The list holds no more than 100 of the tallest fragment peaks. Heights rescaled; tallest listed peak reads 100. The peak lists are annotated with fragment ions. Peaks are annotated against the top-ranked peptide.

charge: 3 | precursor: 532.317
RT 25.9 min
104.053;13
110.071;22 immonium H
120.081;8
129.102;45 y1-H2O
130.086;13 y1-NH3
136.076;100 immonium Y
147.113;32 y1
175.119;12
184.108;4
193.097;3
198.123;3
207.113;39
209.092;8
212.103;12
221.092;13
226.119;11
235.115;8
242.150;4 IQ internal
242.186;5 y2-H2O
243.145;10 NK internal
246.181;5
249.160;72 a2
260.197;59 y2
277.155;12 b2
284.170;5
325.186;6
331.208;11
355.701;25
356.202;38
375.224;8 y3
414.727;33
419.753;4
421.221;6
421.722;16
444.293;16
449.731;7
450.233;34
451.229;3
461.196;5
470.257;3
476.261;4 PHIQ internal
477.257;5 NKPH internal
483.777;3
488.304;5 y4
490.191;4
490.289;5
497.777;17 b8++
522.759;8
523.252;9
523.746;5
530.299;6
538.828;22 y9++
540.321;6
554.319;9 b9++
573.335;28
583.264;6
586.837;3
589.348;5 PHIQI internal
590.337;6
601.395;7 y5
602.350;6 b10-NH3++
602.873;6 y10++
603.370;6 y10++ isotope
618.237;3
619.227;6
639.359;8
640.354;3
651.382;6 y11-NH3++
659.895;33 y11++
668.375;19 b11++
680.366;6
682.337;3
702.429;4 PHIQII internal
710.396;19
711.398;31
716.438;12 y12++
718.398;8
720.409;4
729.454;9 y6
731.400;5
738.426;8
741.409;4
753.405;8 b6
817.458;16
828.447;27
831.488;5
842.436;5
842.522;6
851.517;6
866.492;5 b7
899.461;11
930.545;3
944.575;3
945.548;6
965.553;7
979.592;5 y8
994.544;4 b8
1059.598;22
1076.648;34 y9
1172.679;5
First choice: YINKPHIQIIDLK (prob. 0.99)
PTMs: none | Elemental formula: C75H123N19O19 | Monoisotopic mass: 1593.9243 Da | Explained intensity: 48% | Bond coverage: 12 of 12 | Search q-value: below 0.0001 | Source protein: Peptidase M1 membrane alanine aminopeptidase (Celly_1556, F0R9P8) | Location: 613-625 | Taxon: Cellulophaga lytica

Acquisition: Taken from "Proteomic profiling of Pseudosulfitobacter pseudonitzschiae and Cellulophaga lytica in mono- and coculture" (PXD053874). Organisms in this study: Cellulophaga lytica and Pseudosulfitobacter pseudonitzschiae. Sample details: material: cells from agar colonies; medium: RMAR agar (1.2% agar). Protein cleavage by trypsin. Instrument used: Orbitrap Exploris 480. Fragmentation used: HCD.